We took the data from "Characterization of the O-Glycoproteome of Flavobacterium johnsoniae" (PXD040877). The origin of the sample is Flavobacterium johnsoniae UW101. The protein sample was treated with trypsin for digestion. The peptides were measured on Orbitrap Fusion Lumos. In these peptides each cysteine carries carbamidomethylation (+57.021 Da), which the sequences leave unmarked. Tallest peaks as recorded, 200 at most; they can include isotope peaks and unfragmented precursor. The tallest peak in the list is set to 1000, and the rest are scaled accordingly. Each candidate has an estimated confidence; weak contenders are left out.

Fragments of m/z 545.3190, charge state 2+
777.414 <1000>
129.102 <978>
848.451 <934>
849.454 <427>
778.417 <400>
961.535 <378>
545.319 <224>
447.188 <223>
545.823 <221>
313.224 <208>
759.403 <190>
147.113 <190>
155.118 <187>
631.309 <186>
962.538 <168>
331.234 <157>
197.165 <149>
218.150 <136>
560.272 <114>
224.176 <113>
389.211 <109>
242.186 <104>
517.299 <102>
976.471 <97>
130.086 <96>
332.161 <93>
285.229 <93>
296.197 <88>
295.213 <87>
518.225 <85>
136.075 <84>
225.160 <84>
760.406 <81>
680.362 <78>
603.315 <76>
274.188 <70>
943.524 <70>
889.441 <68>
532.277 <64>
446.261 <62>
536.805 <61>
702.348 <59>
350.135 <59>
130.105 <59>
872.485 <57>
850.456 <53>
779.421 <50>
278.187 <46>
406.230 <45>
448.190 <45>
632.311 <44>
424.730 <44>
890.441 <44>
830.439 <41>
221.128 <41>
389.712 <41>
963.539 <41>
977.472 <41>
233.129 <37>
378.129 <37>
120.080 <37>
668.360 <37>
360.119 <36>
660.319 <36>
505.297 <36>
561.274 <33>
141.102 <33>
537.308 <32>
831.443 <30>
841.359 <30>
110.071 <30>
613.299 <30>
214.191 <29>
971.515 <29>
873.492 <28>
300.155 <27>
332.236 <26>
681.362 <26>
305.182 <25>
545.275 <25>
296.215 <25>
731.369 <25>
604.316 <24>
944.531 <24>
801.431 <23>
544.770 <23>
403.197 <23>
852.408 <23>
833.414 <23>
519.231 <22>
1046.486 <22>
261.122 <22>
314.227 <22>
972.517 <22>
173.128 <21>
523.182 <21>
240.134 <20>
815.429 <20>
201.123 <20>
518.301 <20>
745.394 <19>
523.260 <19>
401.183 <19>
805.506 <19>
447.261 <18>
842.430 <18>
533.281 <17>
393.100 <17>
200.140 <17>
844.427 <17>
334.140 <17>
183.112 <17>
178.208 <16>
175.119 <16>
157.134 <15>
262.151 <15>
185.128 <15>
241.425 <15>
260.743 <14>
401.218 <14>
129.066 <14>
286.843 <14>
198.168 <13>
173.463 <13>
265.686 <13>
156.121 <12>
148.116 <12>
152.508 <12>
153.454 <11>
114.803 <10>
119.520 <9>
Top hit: KLAPYADLAK 99%
Monoisotopic mass: 1088.6230 Da
Precursor mass error: +0.4 ppm
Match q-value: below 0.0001
Protein's organism: Flavobacterium johnsoniae
Ions assigned:
129.102	y1-H2O
130.086	y1-NH3
130.105	y1-H2O isotope
136.075	Imm-Y
147.113	y1
148.116	y1 isotope
157.134	internal-LA-CO
185.128	internal-LA
200.140	y2-H2O
201.123	y2-NH3
214.191	a2
218.150	y2
224.176	b2-H2O
225.160	b2-NH3
233.129	internal-PY-CO
242.186	b2
261.122	internal-PY
285.229	a3
295.213	b3-H2O
296.197	b3-NH3
296.215	b3-H2O isotope
300.155	internal-ADL
313.224	b3
314.227	b3 isotope
331.234	y3
332.161	internal-APY
332.236	y3 isotope
350.135	internal-YAD
389.211	y7++
389.712	y7++ isotope
403.197	internal-APYA
424.730	y8++
446.261	y4
447.188	internal-PYAD
447.261	y4 isotope
448.190	internal-PYAD isotope
517.299	y5
518.301	y5 isotope
536.805	prec-NH3++
537.308	prec-NH3++ isotope
545.319	prec++
545.823	prec++ isotope
560.272	internal-PYADL
561.274	internal-PYADL isotope
631.309	internal-PYADLA
632.311	internal-PYADLA isotope
680.362	y6
681.362	y6 isotope
759.403	b7
760.406	b7 isotope
777.414	y7
778.417	y7 isotope
779.421	y7 2nd isotope
830.439	y8-H2O
831.443	y8-H2O isotope
848.451	y8
849.454	y8 isotope
850.456	y8 2nd isotope
872.485	b8
873.492	b8 isotope
943.524	b9
944.531	b9 isotope
961.535	y9
962.538	y9 isotope
963.539	y9 2nd isotope